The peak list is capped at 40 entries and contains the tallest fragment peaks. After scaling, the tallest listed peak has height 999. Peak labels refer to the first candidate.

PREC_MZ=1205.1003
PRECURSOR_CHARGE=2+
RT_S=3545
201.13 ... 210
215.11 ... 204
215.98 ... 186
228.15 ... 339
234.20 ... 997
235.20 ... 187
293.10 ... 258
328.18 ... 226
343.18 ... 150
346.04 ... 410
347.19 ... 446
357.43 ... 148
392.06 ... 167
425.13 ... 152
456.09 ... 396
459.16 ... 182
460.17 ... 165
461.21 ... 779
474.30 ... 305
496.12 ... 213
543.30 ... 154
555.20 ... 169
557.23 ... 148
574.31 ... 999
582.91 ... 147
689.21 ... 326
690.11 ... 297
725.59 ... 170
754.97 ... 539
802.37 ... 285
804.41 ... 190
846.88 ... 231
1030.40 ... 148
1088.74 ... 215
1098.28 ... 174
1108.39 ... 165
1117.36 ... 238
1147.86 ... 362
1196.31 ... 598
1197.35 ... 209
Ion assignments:
234.20	y2
347.19	y3
461.21	y4
574.31	y5
689.21	y6
802.37	y7
1030.40	y9
846.88	y14++
1098.28	y18++
1147.86	y19++
215.11	b2
346.04	b3
459.16	b4
1117.36	b9
754.97	b12++
804.41	b13++
557.23	y5-NH3
328.18	b3-H2O
1196.31	parent-H2O++
Top candidate: DVMLEEERDVYEVLDLNISK
How sure: 99%
Modifications: none
Molecular formula: C104H169N25O38S
Precursor mass error: +3.3 ppm
Explained intensity: 63%
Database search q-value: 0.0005
Source protein: ATP phosphoribosyltransferase (hisG, O34520)
Residues whose order the peaks leave open: E7-D9, V10-Y11, S19-K20

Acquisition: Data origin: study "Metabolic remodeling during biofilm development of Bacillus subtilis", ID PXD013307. The sample was taken from Bacillus subtilis subsp. subtilis NCIB 3610 = ATCC 6051 = DSM 10. Sample details: strain: NCIB 3610; material: pellicle biofilm cells; time: 28 h. The digesting enzyme was trypsin. Fragmentation was done with HCD. Expect fragment mass errors of up to 0.5 m/z.